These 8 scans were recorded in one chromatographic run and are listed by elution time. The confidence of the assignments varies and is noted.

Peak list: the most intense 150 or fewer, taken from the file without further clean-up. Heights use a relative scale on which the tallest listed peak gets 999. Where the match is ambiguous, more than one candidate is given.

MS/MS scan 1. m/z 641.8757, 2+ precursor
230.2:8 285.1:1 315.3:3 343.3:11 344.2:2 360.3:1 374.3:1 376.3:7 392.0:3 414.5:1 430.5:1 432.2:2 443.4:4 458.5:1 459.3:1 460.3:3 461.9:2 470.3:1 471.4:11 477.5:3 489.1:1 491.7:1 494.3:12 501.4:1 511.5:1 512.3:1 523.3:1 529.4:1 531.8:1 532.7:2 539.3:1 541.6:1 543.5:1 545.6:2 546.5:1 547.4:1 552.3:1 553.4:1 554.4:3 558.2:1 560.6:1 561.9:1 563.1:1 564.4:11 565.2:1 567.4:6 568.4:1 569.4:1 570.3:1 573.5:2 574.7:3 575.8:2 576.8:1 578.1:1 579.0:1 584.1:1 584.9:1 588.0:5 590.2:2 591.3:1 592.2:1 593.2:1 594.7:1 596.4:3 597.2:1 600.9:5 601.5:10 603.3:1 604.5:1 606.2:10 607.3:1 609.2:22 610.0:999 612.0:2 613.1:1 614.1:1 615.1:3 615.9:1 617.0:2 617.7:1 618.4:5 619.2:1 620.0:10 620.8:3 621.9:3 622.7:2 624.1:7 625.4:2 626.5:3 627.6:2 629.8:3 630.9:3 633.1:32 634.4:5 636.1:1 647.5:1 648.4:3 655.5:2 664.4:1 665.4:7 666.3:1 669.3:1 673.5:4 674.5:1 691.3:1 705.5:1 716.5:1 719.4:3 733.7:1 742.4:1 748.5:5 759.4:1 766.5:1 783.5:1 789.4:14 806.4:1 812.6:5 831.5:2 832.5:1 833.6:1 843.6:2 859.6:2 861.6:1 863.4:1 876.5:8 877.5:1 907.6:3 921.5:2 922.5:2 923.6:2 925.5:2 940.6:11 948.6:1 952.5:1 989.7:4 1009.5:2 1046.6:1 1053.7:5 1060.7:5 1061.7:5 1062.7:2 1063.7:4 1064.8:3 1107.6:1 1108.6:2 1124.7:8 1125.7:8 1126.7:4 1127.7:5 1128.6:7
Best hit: [+229.1629]-LQM[+15.9949]TSTK[+229.1629]
Match confidence: highly likely, 90%
Labelled peaks: precursor-H2O++ 633.1

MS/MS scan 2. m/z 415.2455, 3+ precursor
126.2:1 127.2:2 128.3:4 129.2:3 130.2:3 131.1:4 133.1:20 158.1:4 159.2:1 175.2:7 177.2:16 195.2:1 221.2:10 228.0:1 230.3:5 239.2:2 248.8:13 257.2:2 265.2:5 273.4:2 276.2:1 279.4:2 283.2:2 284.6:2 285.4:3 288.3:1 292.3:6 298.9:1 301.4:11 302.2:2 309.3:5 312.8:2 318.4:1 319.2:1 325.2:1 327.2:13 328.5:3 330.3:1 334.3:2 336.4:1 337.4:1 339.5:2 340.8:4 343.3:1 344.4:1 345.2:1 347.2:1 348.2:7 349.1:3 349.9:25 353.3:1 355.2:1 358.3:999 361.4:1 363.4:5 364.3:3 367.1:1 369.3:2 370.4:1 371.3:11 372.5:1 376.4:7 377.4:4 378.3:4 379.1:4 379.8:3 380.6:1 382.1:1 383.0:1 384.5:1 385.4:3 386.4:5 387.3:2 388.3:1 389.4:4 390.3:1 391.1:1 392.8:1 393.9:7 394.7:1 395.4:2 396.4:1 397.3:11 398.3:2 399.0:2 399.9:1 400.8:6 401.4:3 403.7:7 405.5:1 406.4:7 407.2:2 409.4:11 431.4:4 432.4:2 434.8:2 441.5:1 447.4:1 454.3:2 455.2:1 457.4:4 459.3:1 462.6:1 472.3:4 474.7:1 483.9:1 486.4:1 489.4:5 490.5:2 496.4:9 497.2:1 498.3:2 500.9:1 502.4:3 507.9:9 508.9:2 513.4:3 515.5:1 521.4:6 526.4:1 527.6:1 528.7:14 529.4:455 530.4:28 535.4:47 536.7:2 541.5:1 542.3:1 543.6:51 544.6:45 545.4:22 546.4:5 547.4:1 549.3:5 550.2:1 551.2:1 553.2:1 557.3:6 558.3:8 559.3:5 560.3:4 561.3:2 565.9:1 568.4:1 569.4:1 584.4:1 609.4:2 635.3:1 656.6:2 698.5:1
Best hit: unknown

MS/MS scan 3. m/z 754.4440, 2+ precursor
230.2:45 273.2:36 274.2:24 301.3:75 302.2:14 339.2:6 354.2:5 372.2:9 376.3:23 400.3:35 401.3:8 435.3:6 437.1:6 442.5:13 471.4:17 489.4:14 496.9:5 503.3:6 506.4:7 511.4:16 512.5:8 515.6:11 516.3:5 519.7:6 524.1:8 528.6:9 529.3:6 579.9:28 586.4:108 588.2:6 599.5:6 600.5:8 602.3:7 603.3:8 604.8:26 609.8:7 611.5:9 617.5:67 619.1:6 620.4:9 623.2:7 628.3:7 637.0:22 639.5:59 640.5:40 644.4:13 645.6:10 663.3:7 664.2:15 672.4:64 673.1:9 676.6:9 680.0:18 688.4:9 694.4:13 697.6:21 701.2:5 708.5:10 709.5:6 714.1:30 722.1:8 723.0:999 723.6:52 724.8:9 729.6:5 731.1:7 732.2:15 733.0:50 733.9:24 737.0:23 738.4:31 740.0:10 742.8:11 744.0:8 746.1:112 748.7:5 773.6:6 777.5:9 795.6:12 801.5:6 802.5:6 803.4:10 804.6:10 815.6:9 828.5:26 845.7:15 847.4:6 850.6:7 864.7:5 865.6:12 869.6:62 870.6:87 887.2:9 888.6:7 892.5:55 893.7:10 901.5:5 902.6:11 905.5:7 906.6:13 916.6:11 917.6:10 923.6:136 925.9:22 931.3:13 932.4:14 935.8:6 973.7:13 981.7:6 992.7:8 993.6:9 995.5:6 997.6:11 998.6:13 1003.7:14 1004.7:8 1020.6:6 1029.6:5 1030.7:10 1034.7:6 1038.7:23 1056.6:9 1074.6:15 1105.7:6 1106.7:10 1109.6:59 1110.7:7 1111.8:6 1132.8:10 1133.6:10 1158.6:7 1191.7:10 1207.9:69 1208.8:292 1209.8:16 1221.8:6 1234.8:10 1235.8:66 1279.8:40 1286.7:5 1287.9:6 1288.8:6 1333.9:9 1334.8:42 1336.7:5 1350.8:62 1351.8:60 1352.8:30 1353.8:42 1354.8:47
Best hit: [+229.1629]-APLQPQQIEVR
Match confidence: highly likely, 90%
Labelled peaks: y_7 869.6 | y_10 1207.9 | b_1 301.3 | b_4 639.5 | a_1 273.2

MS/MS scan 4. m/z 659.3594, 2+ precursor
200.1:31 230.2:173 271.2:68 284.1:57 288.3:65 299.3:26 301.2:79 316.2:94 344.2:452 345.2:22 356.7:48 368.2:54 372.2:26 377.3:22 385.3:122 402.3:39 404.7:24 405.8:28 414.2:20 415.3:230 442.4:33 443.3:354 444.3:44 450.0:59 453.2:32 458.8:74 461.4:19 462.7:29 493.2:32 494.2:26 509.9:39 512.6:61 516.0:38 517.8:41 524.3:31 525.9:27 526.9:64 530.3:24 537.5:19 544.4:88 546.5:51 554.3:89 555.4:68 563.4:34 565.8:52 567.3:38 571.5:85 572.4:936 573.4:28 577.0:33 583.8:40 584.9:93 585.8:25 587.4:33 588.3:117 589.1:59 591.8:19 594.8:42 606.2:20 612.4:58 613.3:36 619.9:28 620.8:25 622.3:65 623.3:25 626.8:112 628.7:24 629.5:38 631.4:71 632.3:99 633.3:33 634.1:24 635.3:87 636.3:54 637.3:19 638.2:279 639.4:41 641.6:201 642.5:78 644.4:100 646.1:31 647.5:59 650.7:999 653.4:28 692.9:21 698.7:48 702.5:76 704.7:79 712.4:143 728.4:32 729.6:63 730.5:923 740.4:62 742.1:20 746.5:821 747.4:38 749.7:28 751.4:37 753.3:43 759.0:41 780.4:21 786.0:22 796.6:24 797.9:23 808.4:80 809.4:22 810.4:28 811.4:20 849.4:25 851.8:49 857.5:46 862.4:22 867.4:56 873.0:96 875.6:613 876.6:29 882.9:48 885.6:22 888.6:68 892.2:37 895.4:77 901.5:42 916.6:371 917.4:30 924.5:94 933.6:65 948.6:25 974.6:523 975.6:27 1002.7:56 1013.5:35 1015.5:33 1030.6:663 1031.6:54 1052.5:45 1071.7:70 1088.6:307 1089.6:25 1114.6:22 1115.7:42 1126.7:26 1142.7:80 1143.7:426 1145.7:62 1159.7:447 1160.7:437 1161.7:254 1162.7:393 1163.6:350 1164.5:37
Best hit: [+229.1629]-NVESAWNIR
Match confidence: almost certain, 99%
Labelled peaks: y_2 288.3 | y_3 402.3 | y_4 588.3 | y_6 746.5 | y_7 875.6 | y_8 974.6 | b_1 344.2 | b_2 443.3 | b_3 572.4 | b_5 730.5 | b_6 916.6 | b_7 1030.6 | b_8 1143.7 | y_2-NH3 271.2 | y_3-NH3 385.3 | y_6-H2O 728.4 | b_3-H2O 554.3 | b_5-H2O 712.4 | b_7-NH3 1013.5 | b_8-NH3 1126.7 | a_1 316.2 | a_2 415.3 | a_3 544.4 | precursor-H2O++ 650.7 | b_2 M+1 444.3 | b_3 M+1 573.4 | y_6 M+1 747.4 | y_7 M+1 876.6 | b_6 M+1 917.4 | y_8 M+1 975.6 | b_7 M+1 1031.6

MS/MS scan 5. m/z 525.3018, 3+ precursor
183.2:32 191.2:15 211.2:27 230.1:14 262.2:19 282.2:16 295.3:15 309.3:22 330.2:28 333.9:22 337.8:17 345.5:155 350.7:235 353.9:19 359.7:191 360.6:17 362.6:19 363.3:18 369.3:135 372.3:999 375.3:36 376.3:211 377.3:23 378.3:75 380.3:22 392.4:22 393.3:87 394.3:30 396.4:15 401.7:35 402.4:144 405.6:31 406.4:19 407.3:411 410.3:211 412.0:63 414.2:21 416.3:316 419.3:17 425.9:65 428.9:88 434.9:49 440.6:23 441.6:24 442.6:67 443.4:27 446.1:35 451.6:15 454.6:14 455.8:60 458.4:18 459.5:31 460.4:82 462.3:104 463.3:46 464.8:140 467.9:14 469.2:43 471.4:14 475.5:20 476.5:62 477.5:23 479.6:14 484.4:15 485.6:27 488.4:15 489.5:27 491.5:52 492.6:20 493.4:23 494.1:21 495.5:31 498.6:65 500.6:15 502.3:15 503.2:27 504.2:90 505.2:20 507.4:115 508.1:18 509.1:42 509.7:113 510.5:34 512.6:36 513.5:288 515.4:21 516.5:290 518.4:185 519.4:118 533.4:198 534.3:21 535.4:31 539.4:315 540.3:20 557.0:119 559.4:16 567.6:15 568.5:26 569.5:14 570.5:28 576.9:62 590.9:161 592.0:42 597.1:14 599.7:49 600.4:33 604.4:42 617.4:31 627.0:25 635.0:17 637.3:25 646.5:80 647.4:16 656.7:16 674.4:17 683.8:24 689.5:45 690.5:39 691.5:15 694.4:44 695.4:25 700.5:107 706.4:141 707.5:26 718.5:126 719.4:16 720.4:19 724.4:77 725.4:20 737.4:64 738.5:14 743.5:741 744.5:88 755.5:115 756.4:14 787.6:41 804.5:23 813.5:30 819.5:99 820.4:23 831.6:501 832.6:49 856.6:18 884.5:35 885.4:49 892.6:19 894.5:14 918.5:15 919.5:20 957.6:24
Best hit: [+229.1629]-HSYTLPIASSIR
Match confidence: almost certain, 99%
Labelled peaks: y_3 375.3 | y_4 462.3 | y_5 533.4 | y_6 646.5 | y_7 743.5 | y_7++ 372.3 | y_8++ 428.9 | y_9 957.6 | b_3 617.4 | b_4 718.5 | b_4++ 359.7 | b_5 831.6 | b_5++ 416.3 | b_6++ 464.8 | b_8++ 557.0 | b_11++ or b_4-H2O 700.5 | y_5 M+1 534.3 | y_6 M+1 647.4 | b_4 M+1 719.4 | y_7 M+1 744.5 | b_5 M+1 832.6

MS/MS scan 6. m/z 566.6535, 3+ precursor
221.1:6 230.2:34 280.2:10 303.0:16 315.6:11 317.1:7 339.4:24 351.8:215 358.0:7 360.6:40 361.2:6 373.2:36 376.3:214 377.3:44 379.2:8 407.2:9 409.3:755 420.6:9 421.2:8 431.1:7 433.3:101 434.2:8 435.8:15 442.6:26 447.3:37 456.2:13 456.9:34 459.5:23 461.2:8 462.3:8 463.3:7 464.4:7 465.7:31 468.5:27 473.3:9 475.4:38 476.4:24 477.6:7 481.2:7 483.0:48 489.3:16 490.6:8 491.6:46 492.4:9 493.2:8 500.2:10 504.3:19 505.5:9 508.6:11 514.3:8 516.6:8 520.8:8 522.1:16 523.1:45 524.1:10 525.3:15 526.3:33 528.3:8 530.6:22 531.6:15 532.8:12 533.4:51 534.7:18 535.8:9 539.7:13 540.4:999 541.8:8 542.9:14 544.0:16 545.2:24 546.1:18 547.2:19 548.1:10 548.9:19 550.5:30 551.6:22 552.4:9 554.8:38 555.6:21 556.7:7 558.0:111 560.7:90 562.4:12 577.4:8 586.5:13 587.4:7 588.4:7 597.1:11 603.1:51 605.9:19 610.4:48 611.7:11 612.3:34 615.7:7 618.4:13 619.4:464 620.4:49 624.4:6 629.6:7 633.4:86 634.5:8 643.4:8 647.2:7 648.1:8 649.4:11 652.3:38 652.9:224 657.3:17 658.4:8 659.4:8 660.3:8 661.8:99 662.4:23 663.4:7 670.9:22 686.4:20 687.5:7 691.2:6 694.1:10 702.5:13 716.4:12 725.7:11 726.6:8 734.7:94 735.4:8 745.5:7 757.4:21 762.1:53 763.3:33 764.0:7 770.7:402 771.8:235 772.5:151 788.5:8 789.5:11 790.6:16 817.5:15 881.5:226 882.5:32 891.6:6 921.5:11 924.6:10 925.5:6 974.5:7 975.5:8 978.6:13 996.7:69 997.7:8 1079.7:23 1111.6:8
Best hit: [+229.1629]-K[+229.1629]DDFDWGK[+229.1629]
Match confidence: almost certain, 99%
Labelled peaks: y_1 376.3 | y_2 433.3 | y_3 619.4 | y_5 881.5 | y_6 996.7 | b_2++ 351.8 | b_3++ 409.3 | b_4++ 483.0 | b_5 1079.7 | b_5++ 540.4 | b_6++ 633.4 | b_7++ 661.8 | b_7-H2O++ 652.9 | precursor-H2O+++ 560.7 | y_1 M+1 377.3 | y_2 M+1 434.2 | y_3 M+1 620.4 | y_5 M+1 882.5 | y_6 M+1 997.7

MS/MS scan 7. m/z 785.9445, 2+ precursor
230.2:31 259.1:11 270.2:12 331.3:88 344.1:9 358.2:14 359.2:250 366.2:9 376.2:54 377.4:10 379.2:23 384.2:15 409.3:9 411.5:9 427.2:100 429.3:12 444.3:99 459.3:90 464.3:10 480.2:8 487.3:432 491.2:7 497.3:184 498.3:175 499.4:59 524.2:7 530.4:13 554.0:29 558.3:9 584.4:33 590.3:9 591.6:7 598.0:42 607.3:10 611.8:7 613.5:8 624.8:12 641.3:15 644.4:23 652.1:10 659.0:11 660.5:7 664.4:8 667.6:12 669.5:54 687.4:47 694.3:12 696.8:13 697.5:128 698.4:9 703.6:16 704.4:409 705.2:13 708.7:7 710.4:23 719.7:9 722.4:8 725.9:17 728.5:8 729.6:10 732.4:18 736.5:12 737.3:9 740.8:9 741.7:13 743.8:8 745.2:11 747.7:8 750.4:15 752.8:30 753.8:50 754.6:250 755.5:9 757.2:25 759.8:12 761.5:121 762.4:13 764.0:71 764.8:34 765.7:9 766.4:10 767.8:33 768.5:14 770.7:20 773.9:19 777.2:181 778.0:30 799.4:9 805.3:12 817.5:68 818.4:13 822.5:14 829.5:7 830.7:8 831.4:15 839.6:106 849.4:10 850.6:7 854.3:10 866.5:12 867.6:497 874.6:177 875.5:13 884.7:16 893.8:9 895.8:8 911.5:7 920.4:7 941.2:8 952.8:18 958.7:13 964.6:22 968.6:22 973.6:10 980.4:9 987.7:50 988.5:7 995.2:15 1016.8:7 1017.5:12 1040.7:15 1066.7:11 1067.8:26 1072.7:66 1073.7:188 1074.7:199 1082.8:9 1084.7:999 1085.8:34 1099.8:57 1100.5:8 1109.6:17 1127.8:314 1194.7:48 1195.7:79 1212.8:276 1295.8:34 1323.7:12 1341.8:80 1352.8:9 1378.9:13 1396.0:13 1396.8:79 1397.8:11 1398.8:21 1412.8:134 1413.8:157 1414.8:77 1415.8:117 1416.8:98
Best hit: [+229.1629]-EQPLGLPYPATR
Match confidence: almost certain, 99%
Labelled peaks: y_4 444.3 | y_6 704.4 | y_7 817.5 | y_8 874.6 | y_9 987.7 | y_10 1084.7 | y_11 1212.8 | b_1 359.2 | b_2 487.3 | b_3 584.4 | b_4 697.5 | b_5 754.6 | b_6 867.6 | b_7 964.6 | b_8 1127.8 | b_10 1295.8 | b_11 1396.8 | y_4-NH3 427.2 | y_6-NH3 687.4 | y_10-NH3 1067.8 | y_11-H2O 1194.7 | y_11-NH3 1195.7 | y_11-H2O++ 598.0 | a_1 331.3 | a_2 459.3 | a_4 669.5 | a_6 839.6 | a_8 1099.8 | precursor-H2O++ 777.2 | b_4 M+1 698.4 | b_5 M+1 755.5 | y_7 M+1 818.4 | y_8 M+1 875.5 | y_10 M+1 1085.8 | b_11 M+1 1397.8

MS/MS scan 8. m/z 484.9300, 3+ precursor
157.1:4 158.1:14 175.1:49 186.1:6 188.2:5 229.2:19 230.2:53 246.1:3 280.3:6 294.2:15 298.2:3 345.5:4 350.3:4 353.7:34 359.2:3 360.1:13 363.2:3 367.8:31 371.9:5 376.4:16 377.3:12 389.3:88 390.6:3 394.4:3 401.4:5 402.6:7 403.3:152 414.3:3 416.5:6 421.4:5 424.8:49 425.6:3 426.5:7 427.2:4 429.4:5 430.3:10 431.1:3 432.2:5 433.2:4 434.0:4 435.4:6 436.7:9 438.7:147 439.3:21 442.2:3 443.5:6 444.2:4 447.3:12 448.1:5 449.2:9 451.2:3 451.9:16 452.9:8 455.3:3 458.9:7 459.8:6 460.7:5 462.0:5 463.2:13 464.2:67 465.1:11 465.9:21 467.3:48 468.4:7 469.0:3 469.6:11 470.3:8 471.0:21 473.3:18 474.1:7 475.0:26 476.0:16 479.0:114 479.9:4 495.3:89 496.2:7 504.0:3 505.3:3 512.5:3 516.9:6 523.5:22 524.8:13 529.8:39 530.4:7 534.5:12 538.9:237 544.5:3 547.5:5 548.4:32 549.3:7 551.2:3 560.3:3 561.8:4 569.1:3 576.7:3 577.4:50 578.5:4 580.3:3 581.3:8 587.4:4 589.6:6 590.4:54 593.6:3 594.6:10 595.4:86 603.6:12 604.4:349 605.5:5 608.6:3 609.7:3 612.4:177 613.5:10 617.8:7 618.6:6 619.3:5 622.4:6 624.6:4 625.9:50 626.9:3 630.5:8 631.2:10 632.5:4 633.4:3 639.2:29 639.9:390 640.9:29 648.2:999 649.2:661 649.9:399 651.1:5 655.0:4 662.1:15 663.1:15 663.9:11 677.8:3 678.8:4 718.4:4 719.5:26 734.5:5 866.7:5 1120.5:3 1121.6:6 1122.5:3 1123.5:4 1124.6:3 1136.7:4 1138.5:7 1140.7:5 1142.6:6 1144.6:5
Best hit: [+229.1629]-SSAENMDLK[+229.1629]
Match confidence: about even, 50%
Labelled peaks: y_3 604.4 | b_8++ 538.9 | precursor-H2O+++ 479.0 | y_3 M+1 605.5

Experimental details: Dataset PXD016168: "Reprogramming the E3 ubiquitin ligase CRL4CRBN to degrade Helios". In terms of species, the sample is from Homo sapiens. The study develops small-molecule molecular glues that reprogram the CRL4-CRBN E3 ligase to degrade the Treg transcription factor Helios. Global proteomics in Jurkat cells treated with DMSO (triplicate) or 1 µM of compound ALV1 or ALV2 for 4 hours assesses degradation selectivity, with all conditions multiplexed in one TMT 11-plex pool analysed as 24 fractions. Recorded for this sample: run type: fraction series; strain: Jurkat; material: cells; health: T-cell acute lymphoblastic leukemia cell line; time: 4 hours; tmt channels: vehicle (DMSO) x3, ALV1 1 µM, ALV2 1 µM; fraction: 12. Digestion of the proteins employed trypsin. These are CID spectra acquired on Orbitrap Fusion Lumos. Fragment m/z values are accurate only to about 0.5.